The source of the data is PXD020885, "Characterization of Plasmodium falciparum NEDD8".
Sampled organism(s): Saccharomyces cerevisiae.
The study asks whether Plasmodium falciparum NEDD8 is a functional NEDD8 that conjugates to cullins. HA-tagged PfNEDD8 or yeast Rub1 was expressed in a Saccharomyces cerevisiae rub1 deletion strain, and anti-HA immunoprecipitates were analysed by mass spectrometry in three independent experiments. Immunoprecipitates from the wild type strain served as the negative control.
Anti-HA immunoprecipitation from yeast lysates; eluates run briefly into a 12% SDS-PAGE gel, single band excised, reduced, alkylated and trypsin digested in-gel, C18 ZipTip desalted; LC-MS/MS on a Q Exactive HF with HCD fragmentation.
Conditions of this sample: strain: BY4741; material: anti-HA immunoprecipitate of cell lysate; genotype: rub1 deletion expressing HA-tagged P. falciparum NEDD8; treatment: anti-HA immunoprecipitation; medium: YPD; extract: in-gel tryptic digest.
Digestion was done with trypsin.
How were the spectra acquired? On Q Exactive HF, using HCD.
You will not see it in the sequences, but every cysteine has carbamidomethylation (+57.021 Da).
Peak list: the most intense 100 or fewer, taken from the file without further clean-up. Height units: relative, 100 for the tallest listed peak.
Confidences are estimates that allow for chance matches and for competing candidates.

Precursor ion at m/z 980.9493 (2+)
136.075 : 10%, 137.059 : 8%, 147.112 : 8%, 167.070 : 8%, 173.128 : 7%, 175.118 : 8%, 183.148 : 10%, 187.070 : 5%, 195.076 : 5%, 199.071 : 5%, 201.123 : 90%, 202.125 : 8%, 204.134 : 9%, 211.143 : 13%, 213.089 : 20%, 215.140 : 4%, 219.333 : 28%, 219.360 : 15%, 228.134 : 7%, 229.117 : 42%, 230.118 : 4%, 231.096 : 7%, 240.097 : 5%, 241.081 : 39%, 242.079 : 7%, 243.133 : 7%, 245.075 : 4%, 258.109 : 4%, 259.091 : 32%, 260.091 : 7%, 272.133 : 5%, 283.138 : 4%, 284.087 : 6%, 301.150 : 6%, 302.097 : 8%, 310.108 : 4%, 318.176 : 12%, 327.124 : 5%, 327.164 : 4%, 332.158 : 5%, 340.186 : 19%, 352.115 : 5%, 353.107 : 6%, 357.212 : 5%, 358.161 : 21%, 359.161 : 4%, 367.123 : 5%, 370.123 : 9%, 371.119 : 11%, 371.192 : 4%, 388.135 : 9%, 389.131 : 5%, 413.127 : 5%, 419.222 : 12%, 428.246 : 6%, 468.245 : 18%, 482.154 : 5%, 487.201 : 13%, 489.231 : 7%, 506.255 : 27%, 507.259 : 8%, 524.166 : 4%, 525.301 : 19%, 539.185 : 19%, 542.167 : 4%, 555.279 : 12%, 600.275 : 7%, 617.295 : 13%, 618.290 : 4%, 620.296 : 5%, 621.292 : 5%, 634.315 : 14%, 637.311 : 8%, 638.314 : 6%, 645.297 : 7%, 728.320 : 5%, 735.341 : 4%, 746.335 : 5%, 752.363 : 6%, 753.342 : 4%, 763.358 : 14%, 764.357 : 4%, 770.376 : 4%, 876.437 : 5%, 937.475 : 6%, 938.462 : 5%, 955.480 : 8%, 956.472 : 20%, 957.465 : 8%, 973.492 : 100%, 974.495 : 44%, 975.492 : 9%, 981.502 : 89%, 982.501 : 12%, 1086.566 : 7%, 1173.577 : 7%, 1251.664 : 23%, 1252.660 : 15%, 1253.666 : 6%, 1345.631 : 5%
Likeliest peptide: DIEEEGDSIPLEQSTNGK [almost certain]
Modifications: none; Calculated mass: 1959.8909 Da; Intensity explained: 60%; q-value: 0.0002; Source protein: Arginine--tRNA ligase, cytoplasmic (YDR341C, Q05506); Taxon: Saccharomyces cerevisiae; Precursor neutral mass: 1959.884 Da
Fragment annotation:
- 973.492: y9
- 201.123: a2
- 974.495: y9 M+1
- 229.117: b2
- 241.081: internal EE-H2O
- 259.091: internal EE
- 506.255: y5
- 358.161: b3
- 956.472: y9-NH3
- 340.186: internal PLE
- 468.245: internal PLEQ
- 634.315: y6
- 763.358: y7
- 487.201: b4
- 211.143: internal IP
- 617.295: y6-NH3
- 318.176: y3
- 419.222: y4
- 555.279: internal PLEQS
- 183.148: internal IP-CO
- 388.135: internal EEE
- 370.123: internal EEE-H2O
- 975.492: y9 M+2
- 204.134: y2
- 202.125: a2 M+1
- 955.480: y9-H2O
- 147.112: y1
- 302.097: internal EGD
- 507.259: y5 M+1
- 231.096: internal EE-CO
- 260.091: internal EE M+1
- 243.133: internal IE
- 1086.566: y10
- 489.231: y5-NH3
- 284.087: internal EGD-H2O
- 301.150: y3-NH3
- 187.070: internal EG
- 746.335: y7-NH3
- 240.097: internal EQ-H2O
- 876.437: y8
- 389.131: internal EGDS
- 764.357: y7 M+1
- 258.109: internal EQ
- 230.118: b2 M+1
- 371.192: internal LEQ
- 359.161: b3 M+1
- 215.140: internal IE-CO